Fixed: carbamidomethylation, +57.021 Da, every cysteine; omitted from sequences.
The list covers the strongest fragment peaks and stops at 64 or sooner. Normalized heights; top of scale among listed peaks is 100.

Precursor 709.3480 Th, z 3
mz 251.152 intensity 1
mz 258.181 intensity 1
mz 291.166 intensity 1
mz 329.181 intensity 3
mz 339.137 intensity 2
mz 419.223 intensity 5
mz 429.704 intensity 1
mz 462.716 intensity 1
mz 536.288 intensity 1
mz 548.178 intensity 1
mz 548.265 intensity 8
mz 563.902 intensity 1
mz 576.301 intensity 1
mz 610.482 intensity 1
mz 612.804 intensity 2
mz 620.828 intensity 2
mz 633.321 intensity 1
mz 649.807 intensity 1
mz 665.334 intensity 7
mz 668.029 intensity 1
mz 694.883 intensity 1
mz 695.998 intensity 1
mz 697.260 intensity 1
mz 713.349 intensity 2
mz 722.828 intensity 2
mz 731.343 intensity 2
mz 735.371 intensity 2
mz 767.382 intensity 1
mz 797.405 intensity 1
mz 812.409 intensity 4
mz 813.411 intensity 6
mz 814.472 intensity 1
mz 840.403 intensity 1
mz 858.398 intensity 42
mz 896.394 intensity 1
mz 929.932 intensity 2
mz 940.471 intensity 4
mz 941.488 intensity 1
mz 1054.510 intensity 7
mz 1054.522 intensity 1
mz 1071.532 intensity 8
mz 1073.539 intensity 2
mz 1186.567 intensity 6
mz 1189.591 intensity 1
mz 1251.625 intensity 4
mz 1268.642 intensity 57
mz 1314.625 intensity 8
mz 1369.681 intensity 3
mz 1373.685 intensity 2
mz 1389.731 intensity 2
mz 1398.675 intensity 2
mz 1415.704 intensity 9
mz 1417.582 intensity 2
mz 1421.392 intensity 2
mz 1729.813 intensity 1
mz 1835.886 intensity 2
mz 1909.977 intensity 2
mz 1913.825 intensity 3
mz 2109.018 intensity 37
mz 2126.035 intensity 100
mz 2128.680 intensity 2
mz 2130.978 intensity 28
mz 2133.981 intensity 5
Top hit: LHWVEFQNK(hib)FYEGAGSK
ID confidence: 0.90
Chemical formula: C100H140N24O28
Monoisotopic mass: 2125.0269 Da
Mass error: -2.2 ppm
Share of listed intensity explained: 67%
Bond coverage: 11 of 16
From protein: V-type proton ATPase 116 kDa subunit a 4 (Atp6v0a4, Q920R6)
Protein positions: 801-817
Protein's organism: Mus musculus
Peaks accounted for:
2126.035 → p
1268.642 → b(9)
858.398 → y(8)
1415.704 → b(10)
1314.625 → y(11)
548.265 → y(6)
665.334 → b(5)
1054.510 → b(8)
1186.567 → y(10)
419.223 → y(5)
812.409 → b(6)
940.471 → b(7)
1251.625 → b(9)-17
329.181 → int. NK(hib)
1835.886 → b(14)
1398.675 → b(10)-17
731.343 → y(12)^2
929.932 → y(15)-17^2
722.828 → y(12)-17^2
291.166 → y(3)
251.152 → b(2)
1054.522 → y(9)-18
840.403 → y(8)-18
536.288 → b(4)
429.704 → y(8)^2

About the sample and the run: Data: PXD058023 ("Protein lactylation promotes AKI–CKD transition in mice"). Sample source (organism): Mus musculus. Proteins were proteolysed with trypsin. The instrument used was timsTOF Pro. Multiply charged fragments may be listed at their singly charged m/z, since the data were charge-deconvoluted.